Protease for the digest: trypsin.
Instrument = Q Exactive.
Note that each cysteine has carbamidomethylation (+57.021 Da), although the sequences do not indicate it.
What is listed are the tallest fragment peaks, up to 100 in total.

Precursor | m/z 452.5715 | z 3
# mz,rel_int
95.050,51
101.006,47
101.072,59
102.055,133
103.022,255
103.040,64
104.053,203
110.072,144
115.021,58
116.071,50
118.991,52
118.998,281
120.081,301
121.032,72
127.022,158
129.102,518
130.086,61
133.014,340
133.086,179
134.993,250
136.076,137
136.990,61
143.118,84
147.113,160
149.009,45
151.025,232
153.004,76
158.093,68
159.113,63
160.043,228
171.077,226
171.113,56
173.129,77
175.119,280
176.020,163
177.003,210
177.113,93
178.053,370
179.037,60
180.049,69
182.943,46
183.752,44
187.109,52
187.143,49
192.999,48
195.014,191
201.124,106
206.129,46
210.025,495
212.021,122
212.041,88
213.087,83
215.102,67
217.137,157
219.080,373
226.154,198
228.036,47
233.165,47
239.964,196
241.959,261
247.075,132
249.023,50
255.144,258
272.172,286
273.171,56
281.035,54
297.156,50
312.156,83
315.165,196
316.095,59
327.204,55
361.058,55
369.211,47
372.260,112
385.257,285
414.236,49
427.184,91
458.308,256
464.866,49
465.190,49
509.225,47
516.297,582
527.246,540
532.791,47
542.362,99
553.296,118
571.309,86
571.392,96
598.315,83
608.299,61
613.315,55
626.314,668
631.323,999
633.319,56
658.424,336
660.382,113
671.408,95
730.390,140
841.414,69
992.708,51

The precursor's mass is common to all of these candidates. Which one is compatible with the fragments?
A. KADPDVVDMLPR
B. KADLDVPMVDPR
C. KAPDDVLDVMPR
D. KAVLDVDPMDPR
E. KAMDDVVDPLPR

(A)

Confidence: 99%
Ions assigned: imm M (104.05) | y1-NH3 (158.09) | y1 (175.12) | y2-NH3 (255.14) | y2 (272.17) | b3-H2O (297.16) | int. PDV (312.16) | b3 (315.17) | y3 (385.26) | int. DPDV (427.18) | y4 (516.30) | b5 (527.25) | b6-H2O (608.30) | y5-H2O (613.32) | b6 (626.31) | y5 (631.32) | y6 (730.39)